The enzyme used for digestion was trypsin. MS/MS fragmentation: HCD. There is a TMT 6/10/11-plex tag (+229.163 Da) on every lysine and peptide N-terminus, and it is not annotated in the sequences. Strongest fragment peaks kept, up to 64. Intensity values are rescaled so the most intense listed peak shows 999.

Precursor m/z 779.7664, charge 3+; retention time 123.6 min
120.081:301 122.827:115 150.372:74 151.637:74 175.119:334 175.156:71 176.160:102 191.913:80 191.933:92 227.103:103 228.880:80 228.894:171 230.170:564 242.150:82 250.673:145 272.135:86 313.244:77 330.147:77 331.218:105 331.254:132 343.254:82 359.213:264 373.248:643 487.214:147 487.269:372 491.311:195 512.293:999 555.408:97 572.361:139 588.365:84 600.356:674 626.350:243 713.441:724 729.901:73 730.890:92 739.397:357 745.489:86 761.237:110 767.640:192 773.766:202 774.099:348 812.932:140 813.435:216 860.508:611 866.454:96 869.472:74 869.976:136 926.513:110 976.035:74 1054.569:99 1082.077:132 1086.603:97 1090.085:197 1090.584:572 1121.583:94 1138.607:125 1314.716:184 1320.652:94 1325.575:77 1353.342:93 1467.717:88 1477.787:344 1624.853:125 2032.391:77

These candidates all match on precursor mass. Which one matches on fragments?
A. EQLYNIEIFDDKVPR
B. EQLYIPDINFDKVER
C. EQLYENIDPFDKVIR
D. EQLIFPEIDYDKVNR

Choice D (EQLIFPEIDYDKVNR).

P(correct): 0.99
Peak labels: 175.119 y1, 745.489 y4, 373.248 y4 2+, 512.293 y6 2+, 1138.607 y7, 626.350 y8 2+, 739.397 y10 2+, 1624.853 y11, 812.932 y11 2+, 869.472 y12 2+, 359.213 b1, 487.269 b2, 600.356 b3, 713.441 b4, 860.508 b5, 1086.603 b7, 1314.716 b9, 1477.787 b10, 272.135 y2-NH3, 1121.583 y7-NH3, 730.890 y10-NH3 2+, 331.218 a1, 572.361 a3, 773.766 prec-H2O 3+, 774.099 prec-NH3 3+, 227.103 internal-PE, 242.150 internal-QL, 120.081 Imm-F, 230.170 tag ion, 813.435 y11 2+ 13C, 869.976 y12 2+ 13C